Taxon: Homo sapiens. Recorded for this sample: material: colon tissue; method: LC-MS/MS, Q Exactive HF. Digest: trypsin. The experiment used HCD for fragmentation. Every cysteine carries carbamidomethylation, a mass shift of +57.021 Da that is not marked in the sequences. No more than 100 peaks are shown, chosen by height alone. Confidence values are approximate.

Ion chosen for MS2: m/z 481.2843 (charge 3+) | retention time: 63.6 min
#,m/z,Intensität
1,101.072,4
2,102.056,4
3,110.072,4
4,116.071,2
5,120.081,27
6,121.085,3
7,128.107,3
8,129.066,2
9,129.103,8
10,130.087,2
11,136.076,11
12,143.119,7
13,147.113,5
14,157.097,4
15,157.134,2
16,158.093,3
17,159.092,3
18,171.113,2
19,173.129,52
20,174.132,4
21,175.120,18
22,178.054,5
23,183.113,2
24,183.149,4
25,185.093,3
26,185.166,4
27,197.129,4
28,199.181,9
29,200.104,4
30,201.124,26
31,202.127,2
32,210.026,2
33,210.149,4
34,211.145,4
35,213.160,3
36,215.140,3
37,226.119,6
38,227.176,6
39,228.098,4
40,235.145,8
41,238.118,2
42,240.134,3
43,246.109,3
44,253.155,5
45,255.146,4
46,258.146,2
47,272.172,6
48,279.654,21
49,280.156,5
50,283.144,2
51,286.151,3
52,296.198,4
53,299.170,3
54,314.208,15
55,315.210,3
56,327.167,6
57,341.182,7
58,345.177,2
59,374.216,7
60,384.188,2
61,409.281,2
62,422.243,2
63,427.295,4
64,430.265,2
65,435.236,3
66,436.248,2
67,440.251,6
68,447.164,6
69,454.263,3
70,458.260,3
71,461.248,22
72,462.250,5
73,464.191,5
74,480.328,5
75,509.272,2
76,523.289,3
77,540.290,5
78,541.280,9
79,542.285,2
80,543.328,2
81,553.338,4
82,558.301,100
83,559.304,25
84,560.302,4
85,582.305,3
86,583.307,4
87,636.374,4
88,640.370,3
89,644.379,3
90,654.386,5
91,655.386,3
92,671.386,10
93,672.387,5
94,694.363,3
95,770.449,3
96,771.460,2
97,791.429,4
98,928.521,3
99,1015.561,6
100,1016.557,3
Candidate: SILLSGTVLPSAQR (50%) or SIILSGTVLPSAQR (50%)
Precursor neutral mass: 1440.831 Da
Peak annotations (first sequence):
175.120  y1
374.216  y3
461.248  y4
558.301  y5
279.654  y5++
671.386  y6
770.449  y7
928.521  y9
1015.561  y10
201.124  b2
314.208  b3
427.295  b4
158.093  y1-NH3
286.151  y2-NH3
540.290  y5-H2O
541.280  y5-NH3
183.113  b2-H2O
296.198  b3-H2O
409.281  b4-H2O
553.338  b6-H2O
654.386  b7-H2O
173.129  a2
157.097  int(PS-CO)
183.149  int(LP-CO)
185.093  int(PS)
185.166  int(VL-CO)
199.181  int(IL-CO)
200.104  int(AQ)
211.145  int(LP)
213.160  int(VL)
227.176  int(IL)
228.098  int(SGT-H2O)
240.134  int(LSG-H2O)
246.109  int(SGT)
258.146  int(LSG)
345.177  int(SGTV)
384.188  int(PSAQ)
101.072  imm Q
174.132  a2 iso1
202.127  b2 iso1
280.156  y5++ iso1
315.210  b3 iso1
462.250  y4 iso1
542.285  y5-NH3 iso1
559.304  y5 iso1
655.386  b7-H2O iso1
672.387  y6 iso1
1016.557  y10 iso1